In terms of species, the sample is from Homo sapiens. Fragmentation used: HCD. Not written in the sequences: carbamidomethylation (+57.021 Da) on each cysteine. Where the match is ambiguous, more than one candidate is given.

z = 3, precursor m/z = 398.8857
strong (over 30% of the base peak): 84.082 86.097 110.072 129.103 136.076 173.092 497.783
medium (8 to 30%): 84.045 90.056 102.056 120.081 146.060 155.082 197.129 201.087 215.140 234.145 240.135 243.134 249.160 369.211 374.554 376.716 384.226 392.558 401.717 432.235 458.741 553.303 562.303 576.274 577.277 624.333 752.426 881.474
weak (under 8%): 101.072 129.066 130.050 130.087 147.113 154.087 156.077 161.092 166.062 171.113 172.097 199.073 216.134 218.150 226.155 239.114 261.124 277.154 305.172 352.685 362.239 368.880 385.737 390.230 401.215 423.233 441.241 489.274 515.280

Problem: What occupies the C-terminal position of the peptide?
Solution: Lysine [K].

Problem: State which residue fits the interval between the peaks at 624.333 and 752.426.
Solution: Difference 128.093, in line with lysine (K) (residue mass 128.095).

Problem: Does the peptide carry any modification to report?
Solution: Nope.

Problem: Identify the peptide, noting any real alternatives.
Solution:
- AEIEKFDKSK (99%)

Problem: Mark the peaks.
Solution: 129.103 = y1-H2O | 86.097 = Imm-L/I | 84.082 = Imm-K-NH3 | 173.092 = a2 | 497.783 = y8²⁺ | 102.056 = Imm-E | 201.087 = b2 | 84.045 = Imm-E-H2O | 624.333 = y5 | 120.081 = Imm-F | 432.235 = y7-H2O²⁺ | 752.426 = y6 | 562.303 = y9²⁺ | 376.716 = y6²⁺ | 553.303 = b5-H2O | 881.474 = y7 | 234.145 = y2 | 130.087 = y1-NH3 | 147.113 = y1 | 489.274 = y8-NH3²⁺ | 216.134 = y2-H2O | 441.241 = y7²⁺ | 362.239 = y3 | 277.154 = b5-H2O²⁺

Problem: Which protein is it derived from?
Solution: Thymosin beta-4, Y-chromosomal (TMSB4Y, O14604), residues 8 to 17; number of other genes with the same peptide: 1.